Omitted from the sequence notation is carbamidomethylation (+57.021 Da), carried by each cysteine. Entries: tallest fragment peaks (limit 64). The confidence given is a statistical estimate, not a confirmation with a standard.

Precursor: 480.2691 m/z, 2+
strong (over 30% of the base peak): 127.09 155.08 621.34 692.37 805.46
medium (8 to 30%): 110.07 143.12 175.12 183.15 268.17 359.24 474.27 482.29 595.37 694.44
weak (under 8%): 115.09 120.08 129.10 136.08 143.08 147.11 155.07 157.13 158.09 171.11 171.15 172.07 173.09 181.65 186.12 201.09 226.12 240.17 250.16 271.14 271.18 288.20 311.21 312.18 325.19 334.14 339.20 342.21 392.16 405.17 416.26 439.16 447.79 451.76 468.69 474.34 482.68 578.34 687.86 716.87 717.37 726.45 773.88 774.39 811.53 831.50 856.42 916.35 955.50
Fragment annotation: y1 (175.12), y2 (288.20), y3 (359.24), y4 (474.27), y5 (621.34), y6 (692.37), y7 (805.46), y8^2+ (451.76), b2 (155.08), b3 (268.17), b4 (339.20), y1-NH3 (158.09), y2-NH3 (271.18), y3-NH3 (342.21), b3-H2O (250.16), a2 (127.09), a3 (240.17), a4 (311.21), int. AFD (334.14), imm F (120.08)
Suggested sequence: GPIAFDALR
Posterior probability: 99%
Formula: C44H70N12O12
Calculated monoisotopic mass: 958.5236 Da
Intensity explained: 65%
Protein: Probable peptidoglycan biosynthesis protein MviN (mviN, P9WJK3)
Position in protein: 676-684
Taxon: Mycobacterium tuberculosis
Apparently also in the isolation window: VAAENGHENYHVLGLHR, 4+, precursor 479.74. Ions: b2 (171.11), y2 (312.18), y4 (482.29), y5 (595.37), y6 (694.44), y7 (831.50)

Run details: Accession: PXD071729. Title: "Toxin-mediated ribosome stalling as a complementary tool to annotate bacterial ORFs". Sample organism: Mycobacterium tuberculosis H37Rv. Digestion of the proteins employed trypsin. Source instrument: Orbitrap Eclipse.